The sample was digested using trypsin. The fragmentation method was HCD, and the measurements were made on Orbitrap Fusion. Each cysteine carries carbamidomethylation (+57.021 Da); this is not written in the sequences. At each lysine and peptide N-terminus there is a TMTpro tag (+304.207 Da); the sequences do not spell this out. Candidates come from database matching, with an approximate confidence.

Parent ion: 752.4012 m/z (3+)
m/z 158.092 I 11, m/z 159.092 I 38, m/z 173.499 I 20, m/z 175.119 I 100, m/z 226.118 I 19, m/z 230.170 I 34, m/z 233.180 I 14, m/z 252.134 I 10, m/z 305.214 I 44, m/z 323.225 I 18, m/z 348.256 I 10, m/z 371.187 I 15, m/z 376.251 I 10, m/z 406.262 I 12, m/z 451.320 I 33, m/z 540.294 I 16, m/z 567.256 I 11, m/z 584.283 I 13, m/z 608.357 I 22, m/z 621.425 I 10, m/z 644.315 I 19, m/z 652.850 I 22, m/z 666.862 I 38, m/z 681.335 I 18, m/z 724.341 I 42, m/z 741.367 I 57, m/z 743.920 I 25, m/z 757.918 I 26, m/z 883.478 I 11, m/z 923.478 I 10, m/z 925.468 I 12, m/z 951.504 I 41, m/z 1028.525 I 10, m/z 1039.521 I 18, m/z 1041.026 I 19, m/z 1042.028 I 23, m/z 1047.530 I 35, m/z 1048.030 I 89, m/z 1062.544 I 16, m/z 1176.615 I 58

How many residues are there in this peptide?
Residue count: 16.

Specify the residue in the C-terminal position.
Arginine, R.

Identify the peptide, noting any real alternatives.
1) TTTWERPQPLPPGWER (0.99)

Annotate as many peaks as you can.
158.09 -> y1-NH3 | 159.09 -> imm W | 175.12 -> y1 | 226.12 -> internal PQ | 252.13 -> internal PPG | 305.21 -> tag ion | 371.19 -> y6++ | 406.26 -> b1 | 540.29 -> b6++ | 567.26 -> internal PPGWE | 608.36 -> b3 | 644.32 -> y5 | 652.85 -> b8++ | 666.86 -> y11++ | 724.34 -> y6-NH3 | 741.37 -> y6 | 757.92 -> b10++ | 883.48 -> b13++ | 923.48 -> b5 | 925.47 -> y15++ | 951.50 -> y8 | 1062.54 -> b6-NH3

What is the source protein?
NEDD4-like E3 ubiquitin-protein ligase WWP1 (Wwp1, F7FIK1), residues 420 to 435 (not unique: other genes encoding it, 1).

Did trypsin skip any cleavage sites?
The peptide contains none.